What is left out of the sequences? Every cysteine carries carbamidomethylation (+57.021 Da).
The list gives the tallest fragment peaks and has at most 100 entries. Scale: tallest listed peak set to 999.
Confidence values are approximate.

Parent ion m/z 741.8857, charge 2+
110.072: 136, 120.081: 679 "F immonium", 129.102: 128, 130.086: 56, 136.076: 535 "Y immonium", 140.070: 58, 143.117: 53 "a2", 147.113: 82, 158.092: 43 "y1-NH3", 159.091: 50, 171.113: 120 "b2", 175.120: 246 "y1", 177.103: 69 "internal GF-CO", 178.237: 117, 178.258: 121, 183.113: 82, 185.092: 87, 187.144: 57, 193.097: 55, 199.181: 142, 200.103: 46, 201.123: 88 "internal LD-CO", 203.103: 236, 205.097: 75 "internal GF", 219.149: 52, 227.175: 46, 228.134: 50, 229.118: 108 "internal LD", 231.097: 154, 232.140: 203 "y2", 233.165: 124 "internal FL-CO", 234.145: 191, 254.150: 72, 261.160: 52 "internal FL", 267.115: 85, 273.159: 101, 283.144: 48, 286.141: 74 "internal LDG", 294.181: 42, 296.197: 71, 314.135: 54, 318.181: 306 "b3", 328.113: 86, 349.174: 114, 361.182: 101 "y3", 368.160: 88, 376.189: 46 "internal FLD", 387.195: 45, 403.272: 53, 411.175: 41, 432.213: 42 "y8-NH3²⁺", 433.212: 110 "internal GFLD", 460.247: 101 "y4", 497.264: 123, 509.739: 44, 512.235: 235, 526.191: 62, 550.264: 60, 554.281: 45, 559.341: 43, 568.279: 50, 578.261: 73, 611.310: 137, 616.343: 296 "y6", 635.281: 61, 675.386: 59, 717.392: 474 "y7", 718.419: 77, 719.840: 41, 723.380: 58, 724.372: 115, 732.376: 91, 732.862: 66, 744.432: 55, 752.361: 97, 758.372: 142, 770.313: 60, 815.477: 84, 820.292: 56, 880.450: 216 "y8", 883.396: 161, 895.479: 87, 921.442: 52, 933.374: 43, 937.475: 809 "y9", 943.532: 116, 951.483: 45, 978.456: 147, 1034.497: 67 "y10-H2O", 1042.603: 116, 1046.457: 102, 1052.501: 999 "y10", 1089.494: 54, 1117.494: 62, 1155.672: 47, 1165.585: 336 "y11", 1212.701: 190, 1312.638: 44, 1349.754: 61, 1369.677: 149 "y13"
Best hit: IGFLDGYTGVVEGR [0.99]
Calculated monoisotopic mass: 1481.7514 Da | Precursor mass error: +3.6 ppm | Explained intensity: 52% | Backbone bonds with an ion: 12 of 13 | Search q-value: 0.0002 | Precursor neutral mass: 1481.757 Da | Cleavage: one end was not made by the enzyme

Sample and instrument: Species sampled: Moorella thermoacetica ATCC 39073. Sample details: strain: ATCC 39073. Digestion: trypsin. Setup: Orbitrap Fusion Lumos, HCD.